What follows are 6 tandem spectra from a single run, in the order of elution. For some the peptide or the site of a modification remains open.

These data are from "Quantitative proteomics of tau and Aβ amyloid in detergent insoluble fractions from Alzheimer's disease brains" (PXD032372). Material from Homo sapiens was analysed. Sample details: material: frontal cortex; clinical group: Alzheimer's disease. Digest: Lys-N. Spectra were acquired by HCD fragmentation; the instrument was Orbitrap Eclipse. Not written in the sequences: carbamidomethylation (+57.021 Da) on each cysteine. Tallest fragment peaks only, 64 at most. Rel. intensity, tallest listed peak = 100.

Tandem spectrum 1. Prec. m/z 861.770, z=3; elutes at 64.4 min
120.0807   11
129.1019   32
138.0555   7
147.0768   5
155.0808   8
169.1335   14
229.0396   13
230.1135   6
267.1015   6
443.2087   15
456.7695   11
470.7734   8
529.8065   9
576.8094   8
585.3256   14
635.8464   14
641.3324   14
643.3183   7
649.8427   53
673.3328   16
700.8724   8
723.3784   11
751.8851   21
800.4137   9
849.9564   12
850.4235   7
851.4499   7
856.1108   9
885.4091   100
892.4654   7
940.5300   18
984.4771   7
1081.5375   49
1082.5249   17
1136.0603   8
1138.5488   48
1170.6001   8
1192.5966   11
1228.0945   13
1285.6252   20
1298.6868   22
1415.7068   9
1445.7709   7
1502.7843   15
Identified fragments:
y5: 673.3328
y7 +PD: 885.4091
y7^2: 443.2087
y8 +V: 984.4771
y9 +P: 1081.5375
y10 +G: 1138.5488
y11 +F: 1285.6252
y11^2: 643.3183
y21^2: 1192.5966
y22^2 +A: 1228.0945
b9: 940.5300
b9^2: 470.7734
b11^2 +TQ: 585.3256
b12 +E: 1298.6868
b12^2: 649.8427
b13 +F: 1445.7709
b13^2: 723.3784
b14 +G: 1502.7843
b14^2: 751.8851
b15^2 +P: 800.4137
b16^2 +V: 849.9564
b11-NH3^2: 576.8094
b12-NH3^2: 641.3324
precursor-NH3^3: 856.1108
internal GP: 155.0808
internal TQ: 230.1135
imm(F): 120.0807
First choice: KANSVRNAVTQEFGPVPDTARYY
Confidence: 0.90
Cleavages seen: 10 of 22
Protein: Aconitate hydratase, mitochondrial (ACO2, Q99798)
Precursor neutral mass: 2582.288 Da

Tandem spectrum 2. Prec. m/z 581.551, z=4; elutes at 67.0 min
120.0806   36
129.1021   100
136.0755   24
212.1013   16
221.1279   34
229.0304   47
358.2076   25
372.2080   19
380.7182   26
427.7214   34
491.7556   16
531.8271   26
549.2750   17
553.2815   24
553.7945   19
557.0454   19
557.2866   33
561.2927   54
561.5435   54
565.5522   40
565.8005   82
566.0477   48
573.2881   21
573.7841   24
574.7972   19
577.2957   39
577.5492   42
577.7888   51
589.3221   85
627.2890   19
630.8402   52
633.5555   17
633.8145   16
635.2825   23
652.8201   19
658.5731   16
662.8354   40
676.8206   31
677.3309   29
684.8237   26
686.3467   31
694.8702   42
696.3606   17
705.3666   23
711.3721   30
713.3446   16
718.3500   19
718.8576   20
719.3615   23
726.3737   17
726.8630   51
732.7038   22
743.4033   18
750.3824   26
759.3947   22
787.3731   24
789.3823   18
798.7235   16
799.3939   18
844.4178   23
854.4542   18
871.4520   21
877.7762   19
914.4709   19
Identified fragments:
y9^2: 553.7945
y10^2 +A: 589.3221
y11^2 +M[Oxidation]: 662.8354
y12^2 +Q: 726.8630
b6: 743.4033
b6^2: 372.2080
b7 +Q: 871.4520
b9^2 +QM[Oxidation]: 573.7841
y11-CH4SO^2: 630.8402
y12-CH4SO^2: 694.8702
y12-NH3^2: 718.3500
b6-NH3: 726.3737
b7-NH3^2: 427.7214
b8-NH3^2: 491.7556
precursor-CH4SO^4: 565.5522
precursor-NH3^4: 577.2957
imm(F): 120.0806
precursor-CH4SO^4 isotope: 565.8005
precursor-CH4SO^4 2nd isotope: 566.0477
precursor-NH3^4 isotope: 577.5492
y12-NH3^2 isotope: 718.8576
y12-NH3^2 2nd isotope: 719.3615
First choice: KERESLQQM[Oxidation]AEVTREGFRL
Confidence: 0.90
Cleavages seen: 5 of 18
Protein: Glucosidase 2 subunit beta (PRKCSH, P14314)
Precursor neutral mass: 2322.175 Da

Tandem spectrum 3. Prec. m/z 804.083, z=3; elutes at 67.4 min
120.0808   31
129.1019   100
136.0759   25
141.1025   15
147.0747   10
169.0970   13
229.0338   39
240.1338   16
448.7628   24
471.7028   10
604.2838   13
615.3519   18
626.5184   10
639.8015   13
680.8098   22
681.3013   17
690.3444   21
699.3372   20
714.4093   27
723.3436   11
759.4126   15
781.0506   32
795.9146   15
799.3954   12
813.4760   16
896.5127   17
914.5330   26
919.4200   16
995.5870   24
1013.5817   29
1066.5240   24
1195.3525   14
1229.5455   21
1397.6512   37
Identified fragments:
y6: 690.3444
y8 +ND: 919.4200
y10 +YF: 1229.5455
y12 +PA: 1397.6512
y12^2: 699.3372
y14^2 +TV: 799.3954
b6: 615.3519
b7 +V: 714.4093
b8 +V: 813.4760
b9 +T: 914.5330
b10 +V: 1013.5817
b9-H2O: 896.5127
b9-H2O^2: 448.7628
b10-H2O: 995.5870
internal PA-CO: 141.1025
internal PA: 169.0970
imm(F): 120.0808
imm(Y): 136.0759
First choice: KTVTNAVVTVPAYFNDSQRQAT
Confidence: 0.90
Cleavages seen: 8 of 21
Protein: Heat shock cognate 71 kDa protein (HSPA8, P11142)
Precursor neutral mass: 2409.227 Da

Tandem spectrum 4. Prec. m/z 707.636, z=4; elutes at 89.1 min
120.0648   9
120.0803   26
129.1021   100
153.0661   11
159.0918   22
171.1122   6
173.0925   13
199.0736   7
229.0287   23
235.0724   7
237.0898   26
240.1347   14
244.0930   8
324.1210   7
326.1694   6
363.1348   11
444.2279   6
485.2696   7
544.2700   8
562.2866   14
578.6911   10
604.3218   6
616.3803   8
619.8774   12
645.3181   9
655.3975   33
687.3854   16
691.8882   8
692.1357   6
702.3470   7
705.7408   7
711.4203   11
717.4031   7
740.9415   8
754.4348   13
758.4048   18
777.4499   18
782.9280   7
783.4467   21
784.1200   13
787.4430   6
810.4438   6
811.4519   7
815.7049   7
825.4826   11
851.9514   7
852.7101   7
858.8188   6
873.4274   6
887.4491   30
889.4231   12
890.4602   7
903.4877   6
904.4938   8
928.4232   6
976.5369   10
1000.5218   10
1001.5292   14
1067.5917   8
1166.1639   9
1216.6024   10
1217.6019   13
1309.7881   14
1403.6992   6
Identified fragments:
y2 +M[Oxidation]A: 237.0898
y3 +S: 324.1210
b11^2: 619.8774
b12 +A: 1309.7881
b12^2: 655.3975
b21^3: 711.4203
b22^3 +E: 754.4348
b23^3 +S: 783.4467
y2-CH4SO: 173.0925
y4-H2O: 363.1348
y15-H2O: 1403.6992
y15-H2O^2: 702.3470
b2-H2O: 240.1347
b23-NH3^2: 1166.1639
First choice: KELSDIALRIVAPGKGILAADESVGSM[Oxidation]A
Confidence: 0.90
Cleavages seen: 7 of 27
Protein: Fructose-bisphosphate aldolase C (ALDOC, P09972)
Precursor neutral mass: 2826.515 Da

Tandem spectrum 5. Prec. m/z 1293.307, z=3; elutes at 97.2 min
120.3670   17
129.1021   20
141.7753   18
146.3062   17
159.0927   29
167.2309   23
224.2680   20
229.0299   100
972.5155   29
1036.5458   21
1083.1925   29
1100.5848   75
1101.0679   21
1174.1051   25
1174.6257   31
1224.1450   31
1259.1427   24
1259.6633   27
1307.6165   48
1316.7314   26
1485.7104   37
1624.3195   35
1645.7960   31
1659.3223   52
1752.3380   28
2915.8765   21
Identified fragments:
b17^2: 972.5155
b18^2 +Q: 1036.5458
b19^2 +Q: 1100.5848
b20^2 +F: 1174.1051
b22^2 +VA: 1259.1427
b29^2: 1659.3223
b30^2 +W: 1752.3380
imm(W): 159.0927
First choice: KQLAAARGQRLEESLEYQQFVANVEEEEAWINE
Confidence: 0.60
Precursor neutral mass: 3876.899 Da

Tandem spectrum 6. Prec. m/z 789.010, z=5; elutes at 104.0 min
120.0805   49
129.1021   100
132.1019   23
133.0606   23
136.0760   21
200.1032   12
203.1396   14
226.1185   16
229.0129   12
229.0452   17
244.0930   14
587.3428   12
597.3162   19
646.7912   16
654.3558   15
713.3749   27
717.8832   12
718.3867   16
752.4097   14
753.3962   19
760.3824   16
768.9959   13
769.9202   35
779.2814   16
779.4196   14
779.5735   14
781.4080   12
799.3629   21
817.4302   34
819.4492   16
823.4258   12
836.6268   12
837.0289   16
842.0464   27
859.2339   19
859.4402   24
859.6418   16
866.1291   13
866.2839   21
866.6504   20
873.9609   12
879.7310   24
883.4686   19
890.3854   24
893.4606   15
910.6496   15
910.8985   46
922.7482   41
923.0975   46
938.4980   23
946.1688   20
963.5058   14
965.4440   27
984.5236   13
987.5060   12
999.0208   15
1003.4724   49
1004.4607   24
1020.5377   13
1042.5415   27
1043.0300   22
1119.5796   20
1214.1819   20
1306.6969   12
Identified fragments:
y1 +L: 132.1019
y2 +A: 203.1396
b2^2 +KK: 129.1021
b10^2: 597.3162
b11 +L: 1306.6969
b12^2 +Q: 717.8832
b13^2 +A: 753.3962
b14^2 +Q: 817.4302
imm(Y): 136.0760
b12^2 isotope: 718.3867
First choice: KKVHEEEIAELQAQIQYAQISVEM[Oxidation]DVTKPDLSAAL
Confidence: 0.90
Cleavages seen: 8 of 34
Protein: Neurofilament light polypeptide (NEFL, P07196)
Precursor neutral mass: 3940.014 Da